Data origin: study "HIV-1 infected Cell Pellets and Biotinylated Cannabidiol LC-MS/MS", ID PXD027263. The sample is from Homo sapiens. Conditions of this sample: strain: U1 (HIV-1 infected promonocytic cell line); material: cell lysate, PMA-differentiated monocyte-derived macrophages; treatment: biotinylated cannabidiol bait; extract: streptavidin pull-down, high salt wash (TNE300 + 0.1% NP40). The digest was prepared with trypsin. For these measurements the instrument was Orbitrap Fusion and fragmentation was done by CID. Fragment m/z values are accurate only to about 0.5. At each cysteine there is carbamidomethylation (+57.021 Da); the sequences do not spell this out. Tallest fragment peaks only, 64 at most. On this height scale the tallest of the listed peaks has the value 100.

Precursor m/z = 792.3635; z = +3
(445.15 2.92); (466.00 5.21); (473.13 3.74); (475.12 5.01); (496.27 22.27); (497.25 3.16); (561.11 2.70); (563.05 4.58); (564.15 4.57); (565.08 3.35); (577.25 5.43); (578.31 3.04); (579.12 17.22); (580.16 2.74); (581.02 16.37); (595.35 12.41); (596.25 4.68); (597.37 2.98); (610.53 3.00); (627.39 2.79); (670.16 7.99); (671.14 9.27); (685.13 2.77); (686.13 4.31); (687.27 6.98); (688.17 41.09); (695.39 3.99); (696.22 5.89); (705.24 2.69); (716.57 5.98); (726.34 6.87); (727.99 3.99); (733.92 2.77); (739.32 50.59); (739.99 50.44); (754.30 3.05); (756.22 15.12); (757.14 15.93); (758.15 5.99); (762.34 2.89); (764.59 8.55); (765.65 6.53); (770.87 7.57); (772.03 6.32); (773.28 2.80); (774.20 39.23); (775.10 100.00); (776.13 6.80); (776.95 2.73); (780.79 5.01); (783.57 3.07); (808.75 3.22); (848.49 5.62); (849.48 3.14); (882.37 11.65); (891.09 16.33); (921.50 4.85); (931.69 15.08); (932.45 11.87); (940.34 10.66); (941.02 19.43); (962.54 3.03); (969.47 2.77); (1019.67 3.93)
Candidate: NM(ox)VHPNVICDGCNGPVVGTRY - 45%; something unlisted - 55%
Observed mass: 2374.069 Da
Fragment annotation:
496.27  y4
497.25  y4 iso1
595.35  y5 or b5
764.59  b13++
848.49  y8
849.48  y8 iso1
891.09  y16++ or b16++
921.50  b8
940.34  b17++
962.54  y9